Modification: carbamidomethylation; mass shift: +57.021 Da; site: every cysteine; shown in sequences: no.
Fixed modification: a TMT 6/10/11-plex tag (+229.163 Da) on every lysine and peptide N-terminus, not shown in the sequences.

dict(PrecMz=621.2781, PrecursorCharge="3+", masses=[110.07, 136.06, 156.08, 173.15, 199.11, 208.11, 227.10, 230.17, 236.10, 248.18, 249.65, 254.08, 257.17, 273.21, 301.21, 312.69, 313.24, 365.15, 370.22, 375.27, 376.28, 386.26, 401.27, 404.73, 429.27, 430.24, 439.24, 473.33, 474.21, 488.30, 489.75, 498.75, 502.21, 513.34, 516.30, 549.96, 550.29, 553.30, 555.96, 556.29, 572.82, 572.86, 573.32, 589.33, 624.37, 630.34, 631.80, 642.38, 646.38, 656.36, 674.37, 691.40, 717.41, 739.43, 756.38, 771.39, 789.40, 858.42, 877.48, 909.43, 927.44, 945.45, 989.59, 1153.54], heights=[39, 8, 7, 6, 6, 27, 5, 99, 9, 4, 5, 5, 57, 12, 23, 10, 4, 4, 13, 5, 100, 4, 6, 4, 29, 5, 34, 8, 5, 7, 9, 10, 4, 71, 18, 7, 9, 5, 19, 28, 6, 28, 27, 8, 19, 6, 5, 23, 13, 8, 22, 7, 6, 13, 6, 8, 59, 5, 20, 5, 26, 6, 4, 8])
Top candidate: AQSGTDS(ph)S(ph)PEHK
P(correct): 98%
Also possible: nothing close
Modifications: phosphorylation on S7 and phosphorylation on S8
Explained intensity: 68%
From protein: Serine/arginine repetitive matrix protein 2 (Srrm2, Q8BTI8)
Protein positions: 1570-1581
Neutral mass: 1860.812 Da
Residues the ladder does not order: none
Peaks accounted for: 376.28 y1 +K, 513.34 y2 +H, 257.17 y2^2+, 642.38 y3 +E, 739.43 y4 +P, 370.22 y4^2+, 301.21 b1 +A, 429.27 b2 +Q, 516.30 b3 +S, 573.32 b4 +G, 674.37 b5 +T, 789.40 b6 +D, 624.37 y3-H2O, 312.69 y3-H2O^2+, 404.73 y5-H3PO4^2+, 556.29 b4-NH3, 656.36 b5-H2O, 771.39 b6-H2O, 858.42 b7-H3PO4, 273.21 a1, 401.27 a2, 488.30 a3, 646.38 a5, 199.11 internal PE-CO, 227.10 internal PE, 110.07 imm. H, 230.17 whole tag

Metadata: Sample organism: Mus musculus. The sample: strain: C57BL/6J; material: pancreatic islets.